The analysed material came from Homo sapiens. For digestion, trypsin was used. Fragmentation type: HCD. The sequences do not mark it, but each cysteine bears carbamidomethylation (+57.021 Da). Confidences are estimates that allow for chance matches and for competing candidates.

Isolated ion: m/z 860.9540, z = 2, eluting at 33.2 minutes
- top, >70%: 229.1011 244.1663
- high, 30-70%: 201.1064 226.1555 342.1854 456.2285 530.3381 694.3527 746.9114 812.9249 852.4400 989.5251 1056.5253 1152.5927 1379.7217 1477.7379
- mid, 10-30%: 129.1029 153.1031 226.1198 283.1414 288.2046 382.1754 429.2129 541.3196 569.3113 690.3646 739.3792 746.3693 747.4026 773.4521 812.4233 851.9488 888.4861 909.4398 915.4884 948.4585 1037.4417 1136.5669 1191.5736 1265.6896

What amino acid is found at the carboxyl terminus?
Lysine, i.e. K.

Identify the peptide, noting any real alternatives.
{"PMINLYTDKDTGKPK": "99%"}

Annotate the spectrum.
* 129.1029 = y1-18
* 201.1064 = a2
* 226.1555 = y2-18
* 229.1011 = b2
* 244.1663 = y2
* 342.1854 = b3
* 456.2285 = b4
* 530.3381 = y5
* 541.3196 = a5
* 569.3113 = b5
* 690.3646 = y12(2+)
* 739.3792 = b13(2+)
* 746.9114 = y13(2+)
* 773.4521 = y7
* 812.4233 = y14(2+)
* 851.9488 = prec-18(2+)
* 852.4400 = prec-17(2+)
* 888.4861 = y8
* 948.4585 = b8
* 989.5251 = y9
* 1152.5927 = y10
* 1191.5736 = b10
* 1265.6896 = y11
* 1379.7217 = y12
* 1477.7379 = b13

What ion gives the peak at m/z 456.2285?
m/z 456.2285 is labelled b4, which refers to the first 4 residues (PMIN), charge 1+.